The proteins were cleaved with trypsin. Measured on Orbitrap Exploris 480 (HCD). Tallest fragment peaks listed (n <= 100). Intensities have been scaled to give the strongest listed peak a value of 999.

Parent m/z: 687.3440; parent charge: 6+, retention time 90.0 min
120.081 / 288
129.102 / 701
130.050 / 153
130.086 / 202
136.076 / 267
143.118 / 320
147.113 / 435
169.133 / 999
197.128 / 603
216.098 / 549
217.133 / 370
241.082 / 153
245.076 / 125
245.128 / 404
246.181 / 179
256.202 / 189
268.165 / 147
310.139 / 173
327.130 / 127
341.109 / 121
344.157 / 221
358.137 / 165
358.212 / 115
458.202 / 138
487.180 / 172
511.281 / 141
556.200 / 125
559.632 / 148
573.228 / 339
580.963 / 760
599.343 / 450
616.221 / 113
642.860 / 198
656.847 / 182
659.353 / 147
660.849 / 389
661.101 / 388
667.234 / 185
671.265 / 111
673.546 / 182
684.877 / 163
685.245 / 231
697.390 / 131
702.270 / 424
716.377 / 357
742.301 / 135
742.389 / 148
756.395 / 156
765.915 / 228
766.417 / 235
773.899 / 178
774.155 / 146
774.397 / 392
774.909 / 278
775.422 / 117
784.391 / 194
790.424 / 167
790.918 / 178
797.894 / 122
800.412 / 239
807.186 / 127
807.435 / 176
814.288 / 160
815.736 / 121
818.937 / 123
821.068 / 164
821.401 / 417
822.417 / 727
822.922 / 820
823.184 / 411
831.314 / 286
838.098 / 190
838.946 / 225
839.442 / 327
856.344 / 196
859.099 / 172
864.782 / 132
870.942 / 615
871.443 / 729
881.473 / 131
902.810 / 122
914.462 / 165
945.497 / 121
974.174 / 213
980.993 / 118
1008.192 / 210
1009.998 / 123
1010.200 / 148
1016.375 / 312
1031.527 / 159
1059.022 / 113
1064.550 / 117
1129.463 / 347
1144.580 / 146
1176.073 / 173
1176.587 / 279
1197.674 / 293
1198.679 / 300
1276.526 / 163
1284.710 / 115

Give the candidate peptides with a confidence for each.
SQQNDEEPVATSQLLKPHTTSSPPDM[+15.9949]SPFFLRQYVK (prob. 0.99)

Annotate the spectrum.
ion	m/z
imm. F	120.081
y1-H2O+	129.102
y1-NH3+	130.086
imm. Y	136.076
y1+	147.113
b2+	216.098
y2+	246.181
int(PVA)	268.165
int(PPD)	310.139
b3-NH3+	327.130
b3+	344.157
int(QND)	358.137
b4+	458.202
int(QNDE)	487.180
b5-NH3+	556.200
b5+	573.228
y14+++	580.963
y9++	599.343
y10++	642.860
b6-NH3+	685.245
b6+	702.270
y11++	716.377
y20+++	784.391
b7-NH3+	814.288
y13++	822.417
y13++ isotope	822.922
b7+	831.314
y14-CH4SO++	838.946
y14-CH4SO++ isotope	839.442
y22+++	864.782
y14++	870.942
y14++ isotope	871.443
y15++	914.462
y25+++	974.174
y27+++	1031.527
y18++	1059.022
y28+++	1064.550
y20++	1176.073
y9+	1197.674
y9+ isotope	1198.679
y10+	1284.710

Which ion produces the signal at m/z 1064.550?
That peak, m/z 1064.550, is y28+++: the last 28 residues (VATSQLLKPHTTSSPPDMSPFFLRQYVK), charge 3+.

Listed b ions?
b2, b3, b4, b5, b6 and b7.